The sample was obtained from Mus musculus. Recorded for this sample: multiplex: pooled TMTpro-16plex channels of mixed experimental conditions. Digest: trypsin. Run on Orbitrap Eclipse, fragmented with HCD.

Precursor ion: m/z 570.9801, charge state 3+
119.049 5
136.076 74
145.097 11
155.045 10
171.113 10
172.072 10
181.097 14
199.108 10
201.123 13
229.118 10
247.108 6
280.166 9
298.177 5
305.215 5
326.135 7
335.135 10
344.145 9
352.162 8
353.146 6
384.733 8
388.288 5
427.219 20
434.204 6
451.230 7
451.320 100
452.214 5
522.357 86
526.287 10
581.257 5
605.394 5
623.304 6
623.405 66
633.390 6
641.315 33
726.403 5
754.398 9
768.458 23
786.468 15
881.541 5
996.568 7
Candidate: GNPTVEVDLYTAK(tmtpro) (0.90)
Elemental formula: C70[13C]7H124N16[15N]2O25 | Matched intensity: 90% | Backbone bonds with an ion: 5 of 12 | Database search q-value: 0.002 | Order taken from the database: G1-N2, P3-L9
Labelled peaks: imm Y (136.076) | b2-NH3+ (155.045) | int PT-CO (171.113) | b2+ (172.072) | int PT-H2O (181.097) | int PT (199.108) | int TV (201.123) | int VE (229.118) | int PTV-H2O (280.166) | int PTV (298.177) | intact tag (305.215) | int EVD-H2O (326.135) | int EVD (344.145) | b4-H2O+ (352.162) | b4-NH3+ (353.146) | y4-H2O++ (384.733) | int PTVE (427.219) | b5-H2O+ (451.230) | y1+ (451.320) | b5-NH3+ (452.214) | y2+ (522.357) | int PTVEV (526.287) | b6-NH3+ (581.257) | y3-H2O+ (605.394) | y3+ (623.405) | int PTVEVD (641.315) | y4-H2O+ (768.458) | y4+ (786.468) | y5-H2O+ (881.541) | y6-H2O+ (996.568)